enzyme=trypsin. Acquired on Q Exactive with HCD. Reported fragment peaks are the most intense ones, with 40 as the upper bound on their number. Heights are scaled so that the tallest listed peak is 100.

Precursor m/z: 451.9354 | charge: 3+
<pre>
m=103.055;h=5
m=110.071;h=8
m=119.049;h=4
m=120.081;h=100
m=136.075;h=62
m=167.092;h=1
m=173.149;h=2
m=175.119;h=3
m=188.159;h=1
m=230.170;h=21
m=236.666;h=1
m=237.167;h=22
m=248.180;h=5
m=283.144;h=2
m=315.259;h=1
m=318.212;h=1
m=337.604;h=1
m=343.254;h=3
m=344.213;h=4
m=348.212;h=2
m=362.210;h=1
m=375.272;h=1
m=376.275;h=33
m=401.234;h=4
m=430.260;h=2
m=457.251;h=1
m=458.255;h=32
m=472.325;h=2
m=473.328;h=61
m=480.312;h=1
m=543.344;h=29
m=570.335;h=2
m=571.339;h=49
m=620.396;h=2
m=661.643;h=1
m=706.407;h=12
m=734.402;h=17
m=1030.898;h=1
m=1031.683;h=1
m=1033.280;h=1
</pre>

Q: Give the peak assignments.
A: 376.28 [y1] | 473.33 [y2] | 237.17 [y2++] | 620.40 [y3] | 344.21 [b1] | 401.23 [b2] | 458.26 [b3] | 571.34 [b4] | 734.40 [b5] | 430.26 [a3] | 543.34 [a4] | 706.41 [a5] | 120.08 [Imm-F] | 136.08 [Imm-Y] | 230.17 [whole tag]

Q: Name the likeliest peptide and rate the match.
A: (+229.16)-NGGLYFPK(+229.16) 99%

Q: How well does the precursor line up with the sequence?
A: Against the calculated m/z of 451.9359, the error is -1.1 ppm.

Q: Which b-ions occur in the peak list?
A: b1, b2, b3, b4 and b5.

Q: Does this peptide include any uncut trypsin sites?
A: None present.